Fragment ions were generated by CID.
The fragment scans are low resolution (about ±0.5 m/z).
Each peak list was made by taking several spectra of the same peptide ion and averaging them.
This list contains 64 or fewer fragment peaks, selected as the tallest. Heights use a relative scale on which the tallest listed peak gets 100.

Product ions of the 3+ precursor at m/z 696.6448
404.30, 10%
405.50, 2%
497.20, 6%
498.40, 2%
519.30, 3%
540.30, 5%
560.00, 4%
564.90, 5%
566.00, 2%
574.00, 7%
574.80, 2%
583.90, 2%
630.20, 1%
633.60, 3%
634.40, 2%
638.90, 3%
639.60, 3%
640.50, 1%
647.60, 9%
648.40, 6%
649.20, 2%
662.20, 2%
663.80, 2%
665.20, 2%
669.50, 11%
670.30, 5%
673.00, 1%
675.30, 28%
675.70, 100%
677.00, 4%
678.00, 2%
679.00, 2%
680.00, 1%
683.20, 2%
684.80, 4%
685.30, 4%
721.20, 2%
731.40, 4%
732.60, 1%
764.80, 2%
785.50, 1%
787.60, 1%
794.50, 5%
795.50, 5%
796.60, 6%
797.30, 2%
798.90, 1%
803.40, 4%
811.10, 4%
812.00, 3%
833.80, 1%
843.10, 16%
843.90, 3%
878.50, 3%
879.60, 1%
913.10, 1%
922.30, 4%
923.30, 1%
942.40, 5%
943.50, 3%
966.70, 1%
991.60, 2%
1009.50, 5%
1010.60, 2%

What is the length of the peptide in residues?
19 amino acid residues.

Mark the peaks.
404.30: y_4
519.30: y_5 +D
942.40: y_8 +FM[+15.9949]E
540.30: y_9 2+ +H
796.60: y_14 2+
497.20: b_5
794.50: b_8 +PAE
1009.50: b_10 +QS
574.00: b_11 2+ +H
843.10: b_15 2+
498.40: b_5 M+1
943.50: y_8 M+1
1010.60: b_10 M+1

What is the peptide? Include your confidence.
RGPGEPAEQSHFM[+15.9949]EDGTAR
ID confidence: confident